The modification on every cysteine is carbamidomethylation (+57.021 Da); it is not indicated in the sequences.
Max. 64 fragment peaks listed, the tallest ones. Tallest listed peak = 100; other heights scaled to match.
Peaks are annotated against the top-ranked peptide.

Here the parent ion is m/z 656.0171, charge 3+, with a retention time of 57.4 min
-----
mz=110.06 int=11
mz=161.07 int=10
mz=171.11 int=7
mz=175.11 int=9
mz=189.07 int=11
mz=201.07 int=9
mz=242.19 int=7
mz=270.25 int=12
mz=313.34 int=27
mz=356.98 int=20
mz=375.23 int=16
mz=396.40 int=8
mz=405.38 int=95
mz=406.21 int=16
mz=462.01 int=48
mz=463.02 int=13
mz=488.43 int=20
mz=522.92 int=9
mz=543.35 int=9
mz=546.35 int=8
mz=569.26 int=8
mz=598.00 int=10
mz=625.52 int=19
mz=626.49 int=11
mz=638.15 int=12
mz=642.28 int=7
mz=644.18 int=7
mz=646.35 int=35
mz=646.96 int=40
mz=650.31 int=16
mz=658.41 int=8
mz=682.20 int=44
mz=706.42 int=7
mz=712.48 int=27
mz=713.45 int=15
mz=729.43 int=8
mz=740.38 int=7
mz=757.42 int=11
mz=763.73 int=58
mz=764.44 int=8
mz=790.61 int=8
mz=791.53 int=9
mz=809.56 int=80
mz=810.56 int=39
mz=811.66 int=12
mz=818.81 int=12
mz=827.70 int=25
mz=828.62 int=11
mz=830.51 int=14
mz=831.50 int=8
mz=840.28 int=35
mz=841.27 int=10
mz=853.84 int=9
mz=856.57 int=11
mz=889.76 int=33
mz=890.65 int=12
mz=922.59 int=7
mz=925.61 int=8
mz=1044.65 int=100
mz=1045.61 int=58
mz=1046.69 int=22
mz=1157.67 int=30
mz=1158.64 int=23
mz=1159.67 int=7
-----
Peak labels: y1 +R 175.11 | y3 +LS 375.23 | y4 +L 488.43 | y5 +H 625.52 | y5^2+ 313.34 | y6 +S 712.48 | y6^2+ 356.98 | y7 +P 809.56 | y7^2+ 405.38 | y8 +L 922.59 | y8^2+ 462.01 | y14^2+ 790.61 | y15^2+ +V 840.28 | y16^2+ +V 889.76 | b2 +ST 189.07 | b6 658.41 | b8 +GD 830.51 | b10 +VD 1044.65 | b10^2+ 522.92 | b11 +L 1157.67 | y7-18 791.53 | b2-18 171.11 | b3-18 270.25 | parent-18^3+ 650.31 | immonium H 110.06 | y6 isotope 713.45 | y7 isotope 810.56 | b8 isotope 831.50 | b10 isotope 1045.61 | b11 isotope 1158.64
Match: STVVDRGDVDLPSHLLSR (prob. 99%)
Elemental formula: C83H140N26O29; Explained intensity: 62%; Protein: Uncharacterized protein (TGME49_244470, S8GFE9); Location: 31-48; Species: Toxoplasma gondii; Neutral mass: 1965.029 Da

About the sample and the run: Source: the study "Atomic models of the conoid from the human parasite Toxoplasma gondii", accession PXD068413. organism=Toxoplasma gondii. The peptides come from proteins digested with trypsin. Instrument: Orbitrap Eclipse. Fragment tolerance: 0.5 m/z.